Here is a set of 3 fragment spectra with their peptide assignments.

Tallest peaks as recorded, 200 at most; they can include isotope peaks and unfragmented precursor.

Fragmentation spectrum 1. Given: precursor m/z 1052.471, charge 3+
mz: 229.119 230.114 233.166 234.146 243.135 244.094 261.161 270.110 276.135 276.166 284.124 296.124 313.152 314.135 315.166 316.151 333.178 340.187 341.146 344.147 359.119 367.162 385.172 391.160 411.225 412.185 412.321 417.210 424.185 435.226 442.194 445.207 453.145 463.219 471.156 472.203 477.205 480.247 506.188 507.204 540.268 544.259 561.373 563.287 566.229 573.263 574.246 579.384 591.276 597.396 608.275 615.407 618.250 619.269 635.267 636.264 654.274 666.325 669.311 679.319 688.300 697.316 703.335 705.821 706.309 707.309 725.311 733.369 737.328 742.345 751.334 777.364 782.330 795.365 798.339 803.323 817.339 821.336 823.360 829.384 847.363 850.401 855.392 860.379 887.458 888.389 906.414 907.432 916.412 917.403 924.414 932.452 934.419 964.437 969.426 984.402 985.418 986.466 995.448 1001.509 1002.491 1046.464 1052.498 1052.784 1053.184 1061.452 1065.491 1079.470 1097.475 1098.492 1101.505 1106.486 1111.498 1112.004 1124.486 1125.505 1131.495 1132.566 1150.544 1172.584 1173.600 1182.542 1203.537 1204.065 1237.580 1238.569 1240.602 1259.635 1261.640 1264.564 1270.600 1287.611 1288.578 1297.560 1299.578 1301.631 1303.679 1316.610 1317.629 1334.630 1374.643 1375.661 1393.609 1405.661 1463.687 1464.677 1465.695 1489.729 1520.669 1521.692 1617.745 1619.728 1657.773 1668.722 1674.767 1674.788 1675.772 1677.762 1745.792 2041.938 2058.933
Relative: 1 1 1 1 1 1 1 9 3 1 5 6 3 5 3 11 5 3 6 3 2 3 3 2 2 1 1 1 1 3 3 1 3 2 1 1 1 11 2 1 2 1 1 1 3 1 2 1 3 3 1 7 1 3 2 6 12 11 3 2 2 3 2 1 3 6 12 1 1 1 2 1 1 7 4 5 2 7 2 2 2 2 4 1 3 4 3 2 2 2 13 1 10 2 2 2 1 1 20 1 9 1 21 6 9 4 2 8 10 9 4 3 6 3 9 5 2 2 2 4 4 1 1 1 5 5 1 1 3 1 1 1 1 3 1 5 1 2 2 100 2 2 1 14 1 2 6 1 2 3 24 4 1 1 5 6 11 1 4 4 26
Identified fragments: y3 +EGK at 333.178 | y4 +F at 480.247 | y5 +W at 666.325 | y6 +E at 795.365 | y7 +E at 924.414 | y8 +A at 995.448 | y9 +E at 1124.486 | y10 +L at 1237.580 | y11 +P at 1334.630 | y12 +A at 1405.661 | y12^2 at 703.335 | y13 +D at 1520.669 | y14 +P at 1617.745 | y15 +G at 1674.767 | y16 +A at 1745.792 | y19 +PDT at 2058.933 | y20^2 +Y at 1111.498 | b3 +SDL at 316.151 | b4 +F at 463.219 | b5 +Q at 591.276 | b6 +D at 706.309 | b7 +D at 821.336 | b8 +L at 934.419 | b9 +Y at 1097.475 | y3-H2O at 315.166 | y6-H2O at 777.364 | y7-H2O at 906.414 | y9-H2O at 1106.486 | y11-H2O at 1316.610 | y15-NH3^2 at 829.384 | y19-NH3 at 2041.938 | b4-H2O at 445.207 | b5-H2O at 573.263 | b5-NH3 at 574.246 | b6-H2O at 688.300 | b7-H2O at 803.323 | b8-H2O at 916.412 | b8-NH3 at 917.403 | b9-H2O at 1079.470 | a4 at 435.226 | a5 at 563.287 | precursor-H2O^3 at 1046.464 | DL internal at 229.119 | TAG internal at 230.114 | LF-CO internal at 233.166 | LE internal at 243.135 | QD internal at 244.094 | LF internal at 261.161 | GPD internal at 270.110 | FQ internal at 276.135 | PDA internal at 284.124 | PDT-H2O internal at 296.124 | PDT internal at 314.135 | PLE internal at 340.187 | AGPD internal at 341.146 | DDL internal at 344.147 | QDD internal at 359.119 | PDTA internal at 385.172 | FQD internal at 391.160 | APLE internal at 411.225 | PDTAG internal at 442.194 | QDDL internal at 472.203 | FQDD internal at 506.188 | PLEAE internal at 540.268 | PLEAEE internal at 669.311 | y20^2+i at 1112.004
Candidates:
#1 SDLFQDDLYPDTAGPDAPLEAEEWFEGK (confidence 99%)
Elemental formula: C142H199N31O51
Intensity explained: 60%
Bond coverage: 21 of 27
Precursor neutral mass: 3154.391 Da

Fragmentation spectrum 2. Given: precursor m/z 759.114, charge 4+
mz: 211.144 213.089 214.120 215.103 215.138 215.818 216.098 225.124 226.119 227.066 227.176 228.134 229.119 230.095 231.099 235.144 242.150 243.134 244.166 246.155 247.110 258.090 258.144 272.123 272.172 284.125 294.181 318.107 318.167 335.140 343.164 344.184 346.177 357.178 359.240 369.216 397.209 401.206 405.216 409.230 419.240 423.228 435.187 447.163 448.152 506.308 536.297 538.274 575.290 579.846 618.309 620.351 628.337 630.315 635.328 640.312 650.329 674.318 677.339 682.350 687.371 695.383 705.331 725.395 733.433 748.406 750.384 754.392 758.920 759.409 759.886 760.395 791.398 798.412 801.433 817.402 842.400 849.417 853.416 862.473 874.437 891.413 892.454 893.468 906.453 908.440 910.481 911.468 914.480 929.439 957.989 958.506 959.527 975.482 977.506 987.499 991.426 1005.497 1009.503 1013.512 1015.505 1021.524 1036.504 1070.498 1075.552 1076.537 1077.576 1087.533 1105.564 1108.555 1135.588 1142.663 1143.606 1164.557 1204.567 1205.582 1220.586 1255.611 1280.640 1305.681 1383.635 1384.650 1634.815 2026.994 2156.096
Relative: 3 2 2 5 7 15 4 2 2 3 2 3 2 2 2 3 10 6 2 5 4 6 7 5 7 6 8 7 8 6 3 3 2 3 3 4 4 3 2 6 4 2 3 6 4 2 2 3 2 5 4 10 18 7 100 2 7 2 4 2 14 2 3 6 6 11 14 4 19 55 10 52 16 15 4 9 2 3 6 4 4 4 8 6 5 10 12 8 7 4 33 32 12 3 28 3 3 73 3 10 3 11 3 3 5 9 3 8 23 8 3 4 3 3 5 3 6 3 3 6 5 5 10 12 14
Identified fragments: y2 +PR at 272.172 | y3 +H at 409.230 | y4 +E at 538.274 | y5 +P at 635.328 | y5^2 at 318.167 | y6 +I at 748.406 | y7 +C(cam) at 908.440 | y8 +P at 1005.497 | y10 +SQ at 1220.586 | y11 +Y at 1383.635 | y13^2 +HI at 817.402 | y16^2 +PLA at 957.989 | y18 +LQ at 2156.096 | b3 +ADM at 318.107 | b9 at 991.426 | y5-NH3 at 618.309 | y7-NH3 at 891.413 | y17-NH3^2 at 1013.512 | TEI internal at 344.184 | GTEI internal at 401.206 | PLAH internal at 419.240 | C(cam)GTE internal at 448.152 | y11+i at 1384.650
Candidates:
#1 ADMC(cam)GTEILQPLAHIYSQPC(cam)IPEHPR (confidence 99%)
Elemental formula: C131H205N37O40S3
Intensity explained: 32%
Bond coverage: 14 of 25
Precursor neutral mass: 3032.427 Da

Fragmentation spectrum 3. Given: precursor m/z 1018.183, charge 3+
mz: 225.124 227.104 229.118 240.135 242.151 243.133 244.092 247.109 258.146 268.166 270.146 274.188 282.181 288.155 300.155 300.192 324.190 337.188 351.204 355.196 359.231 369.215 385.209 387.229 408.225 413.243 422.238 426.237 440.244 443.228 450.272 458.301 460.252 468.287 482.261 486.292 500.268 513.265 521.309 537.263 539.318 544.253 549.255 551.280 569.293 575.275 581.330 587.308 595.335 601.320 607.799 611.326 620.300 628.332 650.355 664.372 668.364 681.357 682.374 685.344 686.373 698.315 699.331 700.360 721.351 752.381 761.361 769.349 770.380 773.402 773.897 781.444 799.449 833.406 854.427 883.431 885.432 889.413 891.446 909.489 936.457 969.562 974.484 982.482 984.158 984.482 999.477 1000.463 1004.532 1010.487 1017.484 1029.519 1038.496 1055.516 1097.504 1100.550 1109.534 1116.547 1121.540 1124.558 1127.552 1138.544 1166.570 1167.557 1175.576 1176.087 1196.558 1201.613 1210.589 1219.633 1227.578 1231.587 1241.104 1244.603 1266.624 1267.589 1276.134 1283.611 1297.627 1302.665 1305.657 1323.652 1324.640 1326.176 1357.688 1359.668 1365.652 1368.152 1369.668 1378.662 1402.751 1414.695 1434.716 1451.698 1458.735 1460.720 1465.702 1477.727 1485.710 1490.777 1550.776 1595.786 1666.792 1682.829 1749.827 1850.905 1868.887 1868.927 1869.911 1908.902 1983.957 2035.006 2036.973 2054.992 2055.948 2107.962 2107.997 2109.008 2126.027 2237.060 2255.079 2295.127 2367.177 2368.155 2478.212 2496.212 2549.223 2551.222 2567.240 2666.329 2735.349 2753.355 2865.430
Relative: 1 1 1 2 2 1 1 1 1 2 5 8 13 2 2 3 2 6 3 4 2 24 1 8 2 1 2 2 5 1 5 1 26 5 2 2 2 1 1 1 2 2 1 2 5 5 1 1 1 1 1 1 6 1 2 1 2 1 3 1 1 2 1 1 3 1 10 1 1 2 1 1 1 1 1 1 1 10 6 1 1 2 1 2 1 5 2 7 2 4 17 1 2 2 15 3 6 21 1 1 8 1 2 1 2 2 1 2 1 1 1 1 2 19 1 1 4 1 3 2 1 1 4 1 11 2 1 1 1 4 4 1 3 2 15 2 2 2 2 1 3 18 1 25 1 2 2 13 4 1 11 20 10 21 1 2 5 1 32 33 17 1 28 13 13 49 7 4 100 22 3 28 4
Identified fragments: y2 +VR at 274.188 | y4 +GE at 460.252 | y5 +D at 575.275 | y6 +W at 761.361 | y7 +Q at 889.413 | y9 +VQ at 1116.547 | y10 +Q at 1244.603 | y11 +L at 1357.688 | y12 +T at 1458.735 | y13 +H at 1595.786 | y14 +S at 1682.829 | y15^2 +V at 891.446 | y16 +S at 1868.927 | y17 +D at 1983.957 | y18 +A at 2054.992 | y19 +A at 2126.027 | y20^2 +Q at 1127.552 | y21 +L at 2367.177 | y22 +E at 2496.212 | y23 +A at 2567.240 | y24 +V at 2666.329 | y25 +S at 2753.355 | b3 +VSL at 300.192 | b4 +S at 387.229 | b5 +V at 486.292 | b7 +AE at 686.373 | y4-NH3 at 443.228 | y10-NH3 at 1227.578 | y14-NH3^2 at 833.406 | y16-H2O at 1850.905 | y18-H2O at 2036.973 | y20-NH3 at 2237.060 | y21-NH3^2 at 1175.576 | y22-H2O at 2478.212 | y23-H2O at 2549.223 | y25-H2O at 2735.349 | b3-H2O at 282.181 | b4-H2O at 369.215 | b5-H2O at 468.287 | b6-H2O at 539.318 | b7-H2O at 668.364 | b8-H2O at 781.444 | a4 at 359.231 | a5 at 458.301 | EL-H2O internal at 225.124 | EV internal at 229.118 | SVA-H2O internal at 240.135 | LQ internal at 242.151 | EL internal at 243.133 | SVA internal at 258.146 | SLS-H2O internal at 270.146 | SLS internal at 288.155 | VAE internal at 300.155 | VAEL internal at 413.243 | y21-NH3^2+i at 1176.087
Candidates:
#1 VSLSVAELQAADSVSHTLQVQQWDGEVR (confidence 99%)
Elemental formula: C131H210N38O46
Intensity explained: 68%
Bond coverage: 22 of 27
Precursor neutral mass: 3051.527 Da

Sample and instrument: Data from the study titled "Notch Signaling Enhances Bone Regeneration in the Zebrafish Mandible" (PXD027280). Source species: Danio rerio. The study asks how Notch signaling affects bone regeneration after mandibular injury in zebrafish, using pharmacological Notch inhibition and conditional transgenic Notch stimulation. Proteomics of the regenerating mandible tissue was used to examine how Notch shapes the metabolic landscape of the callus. Digest: trypsin. Note that the instrument was Q Exactive HF. Where isotope peaks gave a fragment's charge, it was converted to its singly charged m/z.